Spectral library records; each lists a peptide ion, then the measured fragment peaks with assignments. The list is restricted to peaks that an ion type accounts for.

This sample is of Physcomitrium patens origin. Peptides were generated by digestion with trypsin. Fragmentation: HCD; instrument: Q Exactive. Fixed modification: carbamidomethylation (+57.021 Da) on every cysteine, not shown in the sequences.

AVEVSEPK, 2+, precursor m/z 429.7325
(102.055 98) <imm E>
(129.102 466) <y1-H2O>
(130.087 187) <y1-NH3>
(143.118 999) <a2>
(147.113 351) <y1>
(171.113 444) <b2>
(226.154 106) <y2-H2O>
(244.165 566) <y2>
(300.153 77) <b3>
(420.731 151) <parent-H2O^2>
(460.241 80) <y4>
(559.309 184) <y5>
(688.353 456) <y6>
Reliability: 99%